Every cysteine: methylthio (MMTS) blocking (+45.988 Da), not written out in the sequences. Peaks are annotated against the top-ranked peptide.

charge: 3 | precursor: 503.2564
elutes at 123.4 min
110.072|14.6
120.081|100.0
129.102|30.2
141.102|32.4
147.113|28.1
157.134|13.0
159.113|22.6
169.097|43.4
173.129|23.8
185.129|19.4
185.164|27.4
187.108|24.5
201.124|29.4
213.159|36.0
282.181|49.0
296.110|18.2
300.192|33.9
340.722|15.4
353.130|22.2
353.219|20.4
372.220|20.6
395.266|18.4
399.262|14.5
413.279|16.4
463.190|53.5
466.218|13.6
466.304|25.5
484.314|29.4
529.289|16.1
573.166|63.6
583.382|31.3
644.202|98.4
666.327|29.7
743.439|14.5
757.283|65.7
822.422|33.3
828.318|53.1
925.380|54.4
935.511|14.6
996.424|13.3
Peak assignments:
129.102,y1-H2O
147.113,y1
157.134,int. LA-CO
159.113,a2
169.097,b2-H2O
173.129,int. SL-CO
185.129,int. LA
185.164,int. LV-CO
187.108,b2
201.124,int. SL
213.159,int. LV
282.181,b3-H2O
296.110,y2
300.192,b3
353.130,y3
353.219,int. LAPA
399.262,b4
413.279,int. SLVL
463.190,y9++
573.166,y5
583.382,b6
644.202,y6
757.283,y7
828.318,y8
925.380,y9
996.424,y10
Proposed sequence: VSLVLAPALAACGCK
Confidence: very high, 99%
Next best: none in contention
Modified residues: only the fixed ones
Monoisotopic mass: 1506.7431 Da
Mass error: +2.8 ppm
Cleavages seen: 12 of 14
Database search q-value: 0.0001
Neutral mass: 1506.747 Da

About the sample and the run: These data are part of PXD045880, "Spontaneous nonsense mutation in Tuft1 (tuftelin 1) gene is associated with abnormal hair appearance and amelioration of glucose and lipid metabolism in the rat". The sample was prepared from Rattus norvegicus. Recorded for this sample: strain: BXH6 recombinant inbred; material: liver; genotype: Tuft1 nonsense mutant. The digesting enzyme was trypsin. Recorded with HCD fragmentation (instrument: Orbitrap Exploris 480).